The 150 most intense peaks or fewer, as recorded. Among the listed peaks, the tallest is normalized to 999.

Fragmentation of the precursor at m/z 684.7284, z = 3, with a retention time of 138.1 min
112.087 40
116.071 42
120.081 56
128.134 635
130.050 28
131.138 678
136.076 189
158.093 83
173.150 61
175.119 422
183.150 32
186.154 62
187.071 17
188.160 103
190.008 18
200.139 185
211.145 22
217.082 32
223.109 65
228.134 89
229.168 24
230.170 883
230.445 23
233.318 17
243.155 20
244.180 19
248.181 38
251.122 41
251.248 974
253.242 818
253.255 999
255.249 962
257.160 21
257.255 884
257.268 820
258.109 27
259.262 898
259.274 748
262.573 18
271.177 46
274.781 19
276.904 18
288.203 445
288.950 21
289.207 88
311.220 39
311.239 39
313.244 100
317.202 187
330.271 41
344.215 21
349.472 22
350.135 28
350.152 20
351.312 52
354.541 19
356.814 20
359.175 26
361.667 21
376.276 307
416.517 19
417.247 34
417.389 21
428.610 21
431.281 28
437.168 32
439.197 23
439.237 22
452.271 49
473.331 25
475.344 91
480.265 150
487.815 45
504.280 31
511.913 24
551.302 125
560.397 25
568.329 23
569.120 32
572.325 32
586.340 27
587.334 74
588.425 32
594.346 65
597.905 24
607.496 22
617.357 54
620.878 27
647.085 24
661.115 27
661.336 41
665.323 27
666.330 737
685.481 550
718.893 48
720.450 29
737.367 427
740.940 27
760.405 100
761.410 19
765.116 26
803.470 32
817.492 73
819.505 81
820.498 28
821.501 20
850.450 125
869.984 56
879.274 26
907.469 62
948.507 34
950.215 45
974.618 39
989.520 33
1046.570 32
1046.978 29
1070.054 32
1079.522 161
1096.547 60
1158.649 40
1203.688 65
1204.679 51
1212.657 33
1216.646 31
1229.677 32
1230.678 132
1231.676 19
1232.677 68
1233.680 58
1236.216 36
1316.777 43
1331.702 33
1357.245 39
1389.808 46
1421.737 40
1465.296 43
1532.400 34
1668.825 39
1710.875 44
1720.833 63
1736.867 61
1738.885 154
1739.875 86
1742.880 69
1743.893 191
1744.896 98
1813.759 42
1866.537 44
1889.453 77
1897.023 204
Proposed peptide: [TMT6plex]-SQDTVFVIGGVTGSVK[TMT6plex]
Reliability: 90%
Also possible: none close
Modified residues: a TMT 6/10/11-plex tag on the N-terminus and a TMT 6/10/11-plex tag on K16 | Chemical formula: C86[13C]8H156N20[15N]2O28 | Calculated monoisotopic mass: 2051.1669 Da | Precursor mass error: -1.7 ppm | Bond coverage: 7 of 15 | Protein's organism: Mytilus galloprovincialis
Fragment ions: 376.276 -> y1; 475.344 -> y2; 720.450 -> y5; 317.202 -> b1; 661.336 -> b4; 760.405 -> b5; 907.469 -> b6; 989.520 -> b7-NH3; 1216.646 -> b10-NH3; 120.081 -> F immonium; 230.170 -> cleaved tag; 128.134 -> reporter; 131.138 -> reporter; 761.410 -> b5+i
Likely also present: [TMT6plex]-SYADAINDK[TMT6plex]LSELR (3+, m/z 685.05): 175.119 -> y1; 288.203 -> y2; 417.247 -> y3; 480.265 -> b2; 504.280 -> y4; 551.302 -> b3; 617.357 -> y5; 666.330 -> b4; 737.367 -> b5; 850.450 -> b6; 974.618 -> y6; 1079.522 -> b8; 1203.688 -> y8; 1316.777 -> y9

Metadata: Taxon: Mytilus galloprovincialis. Conditions of this sample: material: oocytes; multiplexed conditions: seawater control, DMSO 1.5 M, ethylene glycol 1.5 M, each cryoprotectant with flash freezing or monitored slow freezing; fraction: 6. Protein digestion was performed with trypsin. The measurements were made on LTQ Orbitrap Elite.